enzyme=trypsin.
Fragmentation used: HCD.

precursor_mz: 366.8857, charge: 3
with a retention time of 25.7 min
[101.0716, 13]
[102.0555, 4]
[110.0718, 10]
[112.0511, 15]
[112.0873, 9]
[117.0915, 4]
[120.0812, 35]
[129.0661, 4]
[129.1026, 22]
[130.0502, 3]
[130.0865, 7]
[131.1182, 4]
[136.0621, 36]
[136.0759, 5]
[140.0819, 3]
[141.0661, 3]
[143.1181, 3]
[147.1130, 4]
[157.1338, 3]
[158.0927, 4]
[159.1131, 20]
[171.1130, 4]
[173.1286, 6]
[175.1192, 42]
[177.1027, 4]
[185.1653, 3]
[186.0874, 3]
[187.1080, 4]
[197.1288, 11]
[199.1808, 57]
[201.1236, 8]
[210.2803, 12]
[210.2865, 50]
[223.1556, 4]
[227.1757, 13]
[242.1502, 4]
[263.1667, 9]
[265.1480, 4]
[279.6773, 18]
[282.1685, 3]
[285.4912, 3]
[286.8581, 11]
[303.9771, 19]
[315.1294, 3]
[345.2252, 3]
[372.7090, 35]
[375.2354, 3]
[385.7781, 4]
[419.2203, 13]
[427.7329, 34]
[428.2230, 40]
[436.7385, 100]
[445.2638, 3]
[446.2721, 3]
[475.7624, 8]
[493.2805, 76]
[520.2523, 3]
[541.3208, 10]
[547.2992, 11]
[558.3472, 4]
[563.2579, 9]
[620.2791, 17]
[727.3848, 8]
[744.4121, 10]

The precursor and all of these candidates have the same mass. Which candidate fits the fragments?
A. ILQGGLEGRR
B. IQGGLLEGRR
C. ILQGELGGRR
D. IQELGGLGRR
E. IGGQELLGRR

Option C: ILQGELGGRR. Matches (b and y ions) = 6 for A, 3 for B, 9 for C, 5 for D and 3 for E.

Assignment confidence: secure, 99%
Peak labels:
175.1192 → y1
445.2638 → y4
558.3472 → y5
279.6773 → y5++
744.4121 → y7
372.7090 → y7++
436.7385 → y8++
493.2805 → y9++
227.1757 → b2
158.0927 → y1-NH3
541.3208 → y5-NH3
727.3848 → y7-NH3
427.7329 → y8-H2O++
428.2230 → y8-NH3++
199.1808 → a2
143.1181 → int LG-CO
171.1130 → int LG
186.0874 → int QG
242.1502 → int LQ
315.1294 → int QGE
101.0716 → Q immonium
102.0555 → E immonium
112.0873 → R-NH3 immonium